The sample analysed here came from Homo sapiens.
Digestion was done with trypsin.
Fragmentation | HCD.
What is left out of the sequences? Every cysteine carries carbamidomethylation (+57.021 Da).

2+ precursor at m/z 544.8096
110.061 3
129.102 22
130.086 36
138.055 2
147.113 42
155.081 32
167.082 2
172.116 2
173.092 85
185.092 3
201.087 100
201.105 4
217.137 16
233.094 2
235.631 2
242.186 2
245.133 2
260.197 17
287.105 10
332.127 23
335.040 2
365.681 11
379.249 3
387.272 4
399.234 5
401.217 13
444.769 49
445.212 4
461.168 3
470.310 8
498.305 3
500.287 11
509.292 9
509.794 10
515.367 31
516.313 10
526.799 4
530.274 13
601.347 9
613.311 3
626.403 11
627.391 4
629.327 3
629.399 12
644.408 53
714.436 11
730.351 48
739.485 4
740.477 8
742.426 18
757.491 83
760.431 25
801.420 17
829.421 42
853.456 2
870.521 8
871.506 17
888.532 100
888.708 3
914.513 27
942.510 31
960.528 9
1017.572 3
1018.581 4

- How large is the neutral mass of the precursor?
  The value is 1087.605 Da, the product of (m/z − 1.00728) and 2.

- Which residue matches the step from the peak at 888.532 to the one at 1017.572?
  Between the peaks lies a gap of 129.040, matching glutamate (E), for which the residue mass is 129.043.

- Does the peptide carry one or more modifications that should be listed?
  No, none.

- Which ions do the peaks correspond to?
  147.11,y1 +K
260.20,y2 +I
515.37,y4 +RV
644.41,y5 +E
757.49,y6 +L
379.25,y6^2
888.53,y7 +M
444.77,y7^2
1017.57,y8 +E
509.29,y8^2
201.09,b2 +AE
332.13,b3 +M
445.21,b4 +L
730.35,b6 +ER
365.68,b6^2
829.42,b7 +V
942.51,b8 +I
129.10,y1-18
130.09,y1-17
242.19,y2-18
626.40,y5-18
739.49,y6-18
870.52,y7-18
871.51,y7-17
500.29,y8-18^2
173.09,a2
914.51,a8
217.14,internal ML-28
245.13,internal ML
399.23,internal LER
498.31,internal LERV
530.27,internal MLER
509.79,y8^2 iso1
1018.58,y8 iso1

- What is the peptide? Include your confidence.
  AEMLERVIK
Estimated probability: 99%

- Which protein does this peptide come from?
  Melanoma-associated antigen 4 (MAGEA4, P43358), residues 134 to 142.

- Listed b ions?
  b2, b3, b4, b6, b7 and b8.

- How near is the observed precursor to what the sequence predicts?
  Calculated m/z 544.8103 implies an error of -1.2 ppm.

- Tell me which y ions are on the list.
  y1, y2, y4, y5, y6, y7 and y8.